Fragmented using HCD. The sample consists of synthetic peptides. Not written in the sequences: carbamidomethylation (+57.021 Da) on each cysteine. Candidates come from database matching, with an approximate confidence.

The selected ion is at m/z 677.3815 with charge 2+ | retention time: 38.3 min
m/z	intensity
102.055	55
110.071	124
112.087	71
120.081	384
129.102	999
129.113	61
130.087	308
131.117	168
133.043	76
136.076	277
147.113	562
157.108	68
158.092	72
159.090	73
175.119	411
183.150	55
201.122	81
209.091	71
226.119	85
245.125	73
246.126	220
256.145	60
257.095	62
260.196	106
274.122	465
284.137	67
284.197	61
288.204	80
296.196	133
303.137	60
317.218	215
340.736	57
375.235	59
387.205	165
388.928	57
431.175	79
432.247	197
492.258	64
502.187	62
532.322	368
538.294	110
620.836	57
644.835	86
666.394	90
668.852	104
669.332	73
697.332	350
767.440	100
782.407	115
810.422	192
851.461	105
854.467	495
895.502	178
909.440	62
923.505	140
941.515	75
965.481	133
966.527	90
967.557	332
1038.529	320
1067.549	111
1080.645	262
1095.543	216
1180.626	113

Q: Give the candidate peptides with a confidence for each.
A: LCLLSTKYLSR - 0.99

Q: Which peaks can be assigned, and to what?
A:
- y7, 854.467
- b2, 274.122
- y1, 175.119
- y8, 967.557
- immonium Y, 136.076
- y9, 1080.645
- a2, 246.126
- b3, 387.205
- y4, 538.294
- y6, 767.440
- y5, 666.394
- immonium C(cam), 133.043
- y2-NH3, 245.125
- y1-NH3, 158.092
- immonium R-NH3, 112.087
- y1-H2O, 157.108
- immonium R, 129.113
- y3, 375.235
- y10(2+), 620.836